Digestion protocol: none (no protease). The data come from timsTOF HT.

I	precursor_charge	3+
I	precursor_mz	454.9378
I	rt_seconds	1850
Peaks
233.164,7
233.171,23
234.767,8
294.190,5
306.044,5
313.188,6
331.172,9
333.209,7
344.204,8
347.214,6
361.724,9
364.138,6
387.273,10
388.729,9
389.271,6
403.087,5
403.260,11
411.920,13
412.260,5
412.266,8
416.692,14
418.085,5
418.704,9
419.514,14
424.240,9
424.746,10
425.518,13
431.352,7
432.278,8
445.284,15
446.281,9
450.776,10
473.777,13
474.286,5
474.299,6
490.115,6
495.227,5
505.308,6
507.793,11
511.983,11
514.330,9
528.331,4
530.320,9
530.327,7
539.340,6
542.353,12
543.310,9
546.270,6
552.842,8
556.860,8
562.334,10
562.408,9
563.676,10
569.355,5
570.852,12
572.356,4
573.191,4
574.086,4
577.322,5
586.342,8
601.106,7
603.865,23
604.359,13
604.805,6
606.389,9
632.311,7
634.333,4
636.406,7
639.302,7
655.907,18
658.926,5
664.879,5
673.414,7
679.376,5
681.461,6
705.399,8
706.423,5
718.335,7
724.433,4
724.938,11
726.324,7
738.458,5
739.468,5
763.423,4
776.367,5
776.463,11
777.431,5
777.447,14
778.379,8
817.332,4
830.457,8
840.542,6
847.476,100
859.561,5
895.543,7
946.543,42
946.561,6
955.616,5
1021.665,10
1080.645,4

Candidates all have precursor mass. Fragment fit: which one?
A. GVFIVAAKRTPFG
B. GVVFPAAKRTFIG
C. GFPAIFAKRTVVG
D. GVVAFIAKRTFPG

Candidate A.

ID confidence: very high
Annotation:
y6+	705.399
y7++ +A	388.729
y8+ +A	847.476
y8++	424.240
y9+ +V	946.543
y9++	473.777
y10++ +I	530.320
y11++ +F	603.865
b11++	570.852
y6-H2O++	344.204
y8-NH3+	830.457
b6-H2O+	569.355
b11-NH3++	562.334